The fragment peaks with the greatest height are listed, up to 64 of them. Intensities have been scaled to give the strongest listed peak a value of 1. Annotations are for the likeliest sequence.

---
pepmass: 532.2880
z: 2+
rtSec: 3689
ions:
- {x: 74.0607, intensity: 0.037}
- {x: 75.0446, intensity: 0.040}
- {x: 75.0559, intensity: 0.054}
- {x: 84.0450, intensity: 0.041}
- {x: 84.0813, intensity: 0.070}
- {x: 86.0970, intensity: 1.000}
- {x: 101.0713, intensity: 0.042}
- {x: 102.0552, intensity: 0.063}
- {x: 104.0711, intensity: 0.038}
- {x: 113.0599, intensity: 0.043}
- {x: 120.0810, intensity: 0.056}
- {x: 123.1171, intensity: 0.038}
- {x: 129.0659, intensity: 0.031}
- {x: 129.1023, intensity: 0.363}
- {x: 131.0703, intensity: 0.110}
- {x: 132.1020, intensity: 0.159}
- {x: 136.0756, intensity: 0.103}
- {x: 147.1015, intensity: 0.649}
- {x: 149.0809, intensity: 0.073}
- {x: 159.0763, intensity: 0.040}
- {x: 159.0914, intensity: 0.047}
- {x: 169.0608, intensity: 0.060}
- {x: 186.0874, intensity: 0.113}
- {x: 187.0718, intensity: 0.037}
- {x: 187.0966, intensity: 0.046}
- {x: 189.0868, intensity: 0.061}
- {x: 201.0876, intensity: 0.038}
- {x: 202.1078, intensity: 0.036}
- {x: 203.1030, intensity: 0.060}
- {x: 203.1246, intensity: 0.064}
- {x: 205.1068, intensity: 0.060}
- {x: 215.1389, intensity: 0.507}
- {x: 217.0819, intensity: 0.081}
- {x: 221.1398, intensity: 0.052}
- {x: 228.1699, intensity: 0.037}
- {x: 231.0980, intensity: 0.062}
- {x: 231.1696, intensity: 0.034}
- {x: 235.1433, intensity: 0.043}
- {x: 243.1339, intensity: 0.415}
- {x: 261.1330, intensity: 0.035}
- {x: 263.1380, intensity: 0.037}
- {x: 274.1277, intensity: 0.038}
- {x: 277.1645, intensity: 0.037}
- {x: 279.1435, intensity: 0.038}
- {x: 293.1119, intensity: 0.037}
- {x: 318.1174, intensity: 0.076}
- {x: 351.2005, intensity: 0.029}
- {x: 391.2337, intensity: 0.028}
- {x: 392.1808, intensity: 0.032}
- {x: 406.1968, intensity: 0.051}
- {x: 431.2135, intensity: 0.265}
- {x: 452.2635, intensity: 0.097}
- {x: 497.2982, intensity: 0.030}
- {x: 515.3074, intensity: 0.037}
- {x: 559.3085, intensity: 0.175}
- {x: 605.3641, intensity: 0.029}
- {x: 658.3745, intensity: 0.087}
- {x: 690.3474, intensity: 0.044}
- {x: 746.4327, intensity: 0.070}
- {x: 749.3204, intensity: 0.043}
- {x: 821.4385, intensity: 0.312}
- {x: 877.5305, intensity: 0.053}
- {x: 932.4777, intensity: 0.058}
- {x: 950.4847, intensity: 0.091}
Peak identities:
immonium E-H2O: 84.0450
immonium K-NH3: 84.0813
immonium L/I: 86.0970
immonium E: 102.0552
y1+: 132.1020
immonium Y: 136.0756
a2+: 215.1389
internal-VK: 228.1699
internal-YV-CO: 235.1433
b2+: 243.1339
internal-YV: 263.1380
internal-EY: 293.1119
internal-YVK: 391.2337
internal-EYV: 392.1808
b3+: 406.1968
y4+: 431.2135
y5+: 559.3085
y6+: 658.3745
y7+: 821.4385
b8+: 932.4777
y8+: 950.4847
Best match: IEYVKPSDL - 0.99
Theoretical neutral mass: 1062.5597 Da | Source protein: CDK5 and ABL1 enzyme substrate 2 (CABLES2, Q9BTV7) | Location: 332-340 | Organism: Homo sapiens | Observed mass: 1062.561 Da | Stretches of unproven order: P6-D8

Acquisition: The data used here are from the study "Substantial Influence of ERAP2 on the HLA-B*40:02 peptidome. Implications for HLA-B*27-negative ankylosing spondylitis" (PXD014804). Origin (species): Homo sapiens. The sample: strain: HMy2.C1R transfected with HLA-B*40:02; material: B lymphoblastoid cells; extract: HLA class I-bound peptides (W6/32 immunoaffinity, acid elution). No digest: the peptides were measured without adding a protease. Mass spectrometer Q Exactive, fragmentation HCD.